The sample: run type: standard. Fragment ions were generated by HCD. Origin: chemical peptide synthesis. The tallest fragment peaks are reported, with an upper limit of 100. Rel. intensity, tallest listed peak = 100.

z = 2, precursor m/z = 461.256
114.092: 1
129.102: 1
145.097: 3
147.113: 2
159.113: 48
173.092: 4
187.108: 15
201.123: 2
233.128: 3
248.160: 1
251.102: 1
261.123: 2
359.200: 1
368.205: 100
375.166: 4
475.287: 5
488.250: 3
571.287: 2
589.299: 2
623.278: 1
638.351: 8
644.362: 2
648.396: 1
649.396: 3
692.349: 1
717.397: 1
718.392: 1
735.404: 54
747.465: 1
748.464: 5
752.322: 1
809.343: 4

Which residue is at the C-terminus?
Lysine (K).

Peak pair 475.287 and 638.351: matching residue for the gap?
The match is tyrosine (Y): gap 163.064, residue mass 163.063.

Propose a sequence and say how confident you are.
SVPYNLTK (near certain)

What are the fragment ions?
y(1)-H2O 129.102, y(1) 147.113, a(2) 159.113, b(2) 187.108, internal-PY-CO 233.128, y(2) 248.160, internal-PY 261.123, y(6)-H2O++ 359.200, y(6)++ 368.205, internal-PYN 375.166, y(4) 475.287, internal-PYNL 488.250, internal-PYNLT 589.299, y(5) 638.351, y(6)-H2O 717.397, y(6) 735.404

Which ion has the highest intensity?
m/z 368.205 is labelled y(6)++, which refers to the last 6 residues (PYNLTK), charge 2+.

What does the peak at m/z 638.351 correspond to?
The peak at m/z 638.351 is y(5): the last 5 residues (YNLTK), charge 1+.